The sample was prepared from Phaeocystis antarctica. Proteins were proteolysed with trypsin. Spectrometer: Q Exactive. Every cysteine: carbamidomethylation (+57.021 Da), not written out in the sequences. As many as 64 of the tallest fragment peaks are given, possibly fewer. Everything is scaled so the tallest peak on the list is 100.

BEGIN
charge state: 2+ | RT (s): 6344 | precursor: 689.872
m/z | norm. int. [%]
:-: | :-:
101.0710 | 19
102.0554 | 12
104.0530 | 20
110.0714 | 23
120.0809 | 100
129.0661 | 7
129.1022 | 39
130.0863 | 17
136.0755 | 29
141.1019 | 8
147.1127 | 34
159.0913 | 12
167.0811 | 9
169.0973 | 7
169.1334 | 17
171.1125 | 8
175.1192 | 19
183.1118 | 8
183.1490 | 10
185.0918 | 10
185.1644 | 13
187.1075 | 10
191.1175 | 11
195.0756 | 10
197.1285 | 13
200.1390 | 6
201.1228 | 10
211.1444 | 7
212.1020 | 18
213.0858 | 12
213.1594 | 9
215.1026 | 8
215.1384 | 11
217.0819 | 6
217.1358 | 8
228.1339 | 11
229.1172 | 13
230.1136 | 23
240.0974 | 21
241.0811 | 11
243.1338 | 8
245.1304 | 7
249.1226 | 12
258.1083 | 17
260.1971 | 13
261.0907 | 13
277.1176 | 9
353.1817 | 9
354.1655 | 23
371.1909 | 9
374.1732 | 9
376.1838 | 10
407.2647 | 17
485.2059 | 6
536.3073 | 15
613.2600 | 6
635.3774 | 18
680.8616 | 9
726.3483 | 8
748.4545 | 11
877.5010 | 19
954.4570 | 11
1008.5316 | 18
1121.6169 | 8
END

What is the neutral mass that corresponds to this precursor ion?
1377.729 Da = 2 × (m/z − 1.00728).

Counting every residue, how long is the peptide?
It contains 11 residues.

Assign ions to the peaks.
147.1127: y1 +K | 260.1971: y2 +L | 407.2647: y3 +F | 536.3073: y4 +E | 635.3774: y5 +V | 748.4545: y6 +I | 877.5010: y7 +E | 1008.5316: y8 +M | 1121.6169: y9 +L | 258.1083: b2 +QE | 371.1909: b3 +L | 129.1022: y1-18 | 130.0863: y1-17 | 240.0974: b2-18 | 241.0811: b2-17 | 353.1817: b3-18 | 354.1655: b3-17 | 485.2059: b4-17 | 613.2600: b5-18 | 726.3483: b6-18 | 954.4570: b8-18 | 101.0710: a1 | 230.1136: a2 | 680.8616: precursor-18^2 | 185.1644: internal-IV-28 | 201.1228: internal-VE-28 | 213.1594: internal-IV | 215.1384: internal-EL-28 | 217.1358: internal-LM-28 | 229.1172: internal-VE | 243.1338: internal-EL | 245.1304: internal-LM | 249.1226: internal-EF-28 | 261.0907: internal-ME | 277.1176: internal-EF | 374.1732: internal-ELM | 376.1838: internal-VEF | 102.0554: immonium E | 104.0530: immonium M | 120.0809: immonium F

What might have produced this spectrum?
QELMEIVEFLK, probability 99%